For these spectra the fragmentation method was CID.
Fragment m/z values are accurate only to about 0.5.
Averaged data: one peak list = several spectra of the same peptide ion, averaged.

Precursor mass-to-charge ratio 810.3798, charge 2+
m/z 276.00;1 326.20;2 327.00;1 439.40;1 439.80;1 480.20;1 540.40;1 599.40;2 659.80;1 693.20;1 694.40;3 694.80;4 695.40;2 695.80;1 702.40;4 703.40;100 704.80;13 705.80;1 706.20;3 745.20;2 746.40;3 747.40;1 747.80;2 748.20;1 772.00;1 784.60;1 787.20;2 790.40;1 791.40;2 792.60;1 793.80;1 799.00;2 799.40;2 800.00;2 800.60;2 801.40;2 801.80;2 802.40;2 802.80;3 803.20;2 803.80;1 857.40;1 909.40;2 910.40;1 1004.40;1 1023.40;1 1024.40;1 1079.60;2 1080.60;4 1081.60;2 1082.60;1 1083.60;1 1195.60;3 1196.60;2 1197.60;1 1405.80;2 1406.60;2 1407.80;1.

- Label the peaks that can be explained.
  599.40 y4 | 746.40 y5 | 909.40 y6 | 1080.60 y8 | 1195.60 y9 | 1405.80 y11 | 703.40 y11 2+ | 747.40 y5 isotope | 910.40 y6 isotope | 1081.60 y8 isotope | 1196.60 y9 isotope

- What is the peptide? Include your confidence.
  TIPIDGNYFC(+57.02)YTR
Chance of being right: 0.99